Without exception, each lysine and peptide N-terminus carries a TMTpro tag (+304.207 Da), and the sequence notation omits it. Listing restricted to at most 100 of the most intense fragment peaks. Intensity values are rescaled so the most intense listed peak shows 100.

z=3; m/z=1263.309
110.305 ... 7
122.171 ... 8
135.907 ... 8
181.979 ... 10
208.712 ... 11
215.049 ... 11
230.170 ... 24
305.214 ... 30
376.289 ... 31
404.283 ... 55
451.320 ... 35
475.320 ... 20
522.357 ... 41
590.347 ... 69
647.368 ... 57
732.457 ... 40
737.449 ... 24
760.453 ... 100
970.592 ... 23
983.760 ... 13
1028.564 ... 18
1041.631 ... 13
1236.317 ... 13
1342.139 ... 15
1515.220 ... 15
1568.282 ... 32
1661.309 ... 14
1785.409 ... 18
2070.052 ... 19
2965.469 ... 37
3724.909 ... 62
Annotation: 451.320 y1+, 522.357 y2+, 737.449 y4+, 1028.564 y6+, 2070.052 y15+, 404.283 b1+, 475.320 b2+, 590.347 b3+, 647.368 b4+, 760.453 b5+, 970.592 b7+, 1041.631 b8+, 376.289 a1+, 732.457 a5+, 305.214 whole tag
Hits:
1. VADGLPLAASM[Oxidation]QEDEQSGRDLQQYQSQAK [strong, 90%]
Elemental formula: C147[13C]14H261N41[15N]4O57S; Monoisotopic mass: 3786.8980 Da; Backbone bonds with an ion: 12 of 28; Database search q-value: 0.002; Organism: Mus musculus; Precursor neutral mass: 3786.905 Da

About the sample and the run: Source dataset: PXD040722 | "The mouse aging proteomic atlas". organism=Mus musculus. The sample: strain: C57BL/6J; genotype: wild type; mixed in run: ages 6, 15, 24 and 30 months. Protease: trypsin. Run on Orbitrap Fusion Lumos.